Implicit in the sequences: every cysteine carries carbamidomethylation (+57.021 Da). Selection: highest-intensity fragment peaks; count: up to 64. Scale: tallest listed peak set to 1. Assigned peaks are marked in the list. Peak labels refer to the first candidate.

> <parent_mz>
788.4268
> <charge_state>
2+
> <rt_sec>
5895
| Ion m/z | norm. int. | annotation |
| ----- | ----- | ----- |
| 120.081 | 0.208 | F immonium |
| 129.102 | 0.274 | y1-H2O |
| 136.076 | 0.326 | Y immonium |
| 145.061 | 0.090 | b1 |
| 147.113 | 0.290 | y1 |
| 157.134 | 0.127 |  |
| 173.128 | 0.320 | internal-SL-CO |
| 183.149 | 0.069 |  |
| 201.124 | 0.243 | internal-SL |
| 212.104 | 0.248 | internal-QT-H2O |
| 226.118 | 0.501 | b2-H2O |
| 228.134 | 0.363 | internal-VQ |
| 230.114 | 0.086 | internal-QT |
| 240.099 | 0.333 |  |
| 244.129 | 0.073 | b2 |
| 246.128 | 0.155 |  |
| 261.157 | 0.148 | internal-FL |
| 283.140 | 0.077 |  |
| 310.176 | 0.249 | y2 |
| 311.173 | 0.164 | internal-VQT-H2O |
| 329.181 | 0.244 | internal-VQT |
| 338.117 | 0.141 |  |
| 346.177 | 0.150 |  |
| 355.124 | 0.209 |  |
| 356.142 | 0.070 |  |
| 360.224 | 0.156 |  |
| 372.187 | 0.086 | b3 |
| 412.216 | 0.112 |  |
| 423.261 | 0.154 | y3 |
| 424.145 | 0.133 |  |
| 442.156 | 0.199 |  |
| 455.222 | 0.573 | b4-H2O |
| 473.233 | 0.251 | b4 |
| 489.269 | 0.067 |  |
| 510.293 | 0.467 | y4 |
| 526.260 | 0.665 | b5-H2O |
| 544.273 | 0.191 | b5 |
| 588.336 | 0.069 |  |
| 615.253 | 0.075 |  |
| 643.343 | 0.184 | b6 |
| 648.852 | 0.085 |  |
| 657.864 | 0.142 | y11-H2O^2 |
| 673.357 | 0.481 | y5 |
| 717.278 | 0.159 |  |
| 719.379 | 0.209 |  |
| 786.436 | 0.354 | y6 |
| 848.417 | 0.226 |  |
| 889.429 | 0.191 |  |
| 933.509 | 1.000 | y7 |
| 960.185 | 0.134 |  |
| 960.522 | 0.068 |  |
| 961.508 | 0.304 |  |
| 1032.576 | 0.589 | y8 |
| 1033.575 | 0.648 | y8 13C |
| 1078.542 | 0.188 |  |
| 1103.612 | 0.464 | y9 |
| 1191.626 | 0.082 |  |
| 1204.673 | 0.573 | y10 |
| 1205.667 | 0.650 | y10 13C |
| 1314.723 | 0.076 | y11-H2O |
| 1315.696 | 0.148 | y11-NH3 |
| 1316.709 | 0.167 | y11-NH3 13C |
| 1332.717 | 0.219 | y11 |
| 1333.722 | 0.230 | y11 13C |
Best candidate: (carb)-TVQTAVFLYSLYK
Confidence: 99%
Elemental formula: C75H114N16O21
Precursor mass error: +2.9 ppm
Explained intensity: 76%
Cleavages seen: 12 of 12
Taxon: Homo sapiens
Neutral mass: 1574.839 Da

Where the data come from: Sample organism: Homo sapiens. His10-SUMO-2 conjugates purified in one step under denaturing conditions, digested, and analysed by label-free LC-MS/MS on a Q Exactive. Sample conditions: strain: U2OS; treatment: hydroxyurea; time: 24 h; extract: His10-SUMO-2 conjugate purification (denaturing). Proteins were proteolysed with trypsin. Precursors were fragmented using HCD.